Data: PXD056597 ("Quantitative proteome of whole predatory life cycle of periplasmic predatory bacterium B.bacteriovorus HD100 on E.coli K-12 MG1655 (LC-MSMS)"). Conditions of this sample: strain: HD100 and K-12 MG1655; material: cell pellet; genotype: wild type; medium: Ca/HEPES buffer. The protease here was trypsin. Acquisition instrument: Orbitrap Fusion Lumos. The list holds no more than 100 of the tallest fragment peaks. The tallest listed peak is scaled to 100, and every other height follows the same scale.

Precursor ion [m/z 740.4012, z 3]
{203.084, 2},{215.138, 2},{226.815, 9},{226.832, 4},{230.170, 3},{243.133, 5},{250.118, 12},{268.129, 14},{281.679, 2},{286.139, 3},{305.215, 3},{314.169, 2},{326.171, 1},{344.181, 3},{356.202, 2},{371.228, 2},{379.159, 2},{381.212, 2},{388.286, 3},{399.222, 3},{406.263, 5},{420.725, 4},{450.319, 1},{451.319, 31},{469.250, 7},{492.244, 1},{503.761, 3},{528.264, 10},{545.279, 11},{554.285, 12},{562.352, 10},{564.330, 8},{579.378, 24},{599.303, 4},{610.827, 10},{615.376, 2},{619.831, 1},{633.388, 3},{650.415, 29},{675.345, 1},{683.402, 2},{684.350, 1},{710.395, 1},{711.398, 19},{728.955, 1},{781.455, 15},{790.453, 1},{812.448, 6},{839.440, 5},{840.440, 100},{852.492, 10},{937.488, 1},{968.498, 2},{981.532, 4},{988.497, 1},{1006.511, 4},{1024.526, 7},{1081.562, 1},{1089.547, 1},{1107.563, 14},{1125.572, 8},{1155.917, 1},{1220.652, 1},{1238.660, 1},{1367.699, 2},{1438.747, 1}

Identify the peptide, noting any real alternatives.
(tmtpro)-TTGFEPSTLEAMAQK(tmtpro)
Confidence in the match: firm, 99%

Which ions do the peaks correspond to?
- y1, 451.319
- y2, 579.378
- y3, 650.415
- y4, 781.455
- y5, 852.492
- y6, 981.532
- b1, 406.263
- b3, 564.330
- b4, 711.398
- b5, 840.440
- b6, 937.488
- b7, 1024.526
- b8, 1125.572
- b9, 1238.660
- b10, 1367.699
- b11, 1438.747
- y2-NH3, 562.352
- y2-NH3^2, 281.679
- y3-NH3, 633.388
- b7-H2O, 1006.511
- b8-H2O, 1107.563
- b9-H2O, 1220.652
- a4, 683.402
- a5, 812.448
- AM internal, 203.084
- TL internal, 215.138
- LE internal, 243.133
- PST-H2O internal, 268.129
- PST internal, 286.139
- LEA internal, 314.169
- TLE-H2O internal, 326.171
- TLE internal, 344.181
- PSTL internal, 399.222
- PSTLE internal, 528.264
- PSTLEA internal, 599.303
- cleaved tag, 305.215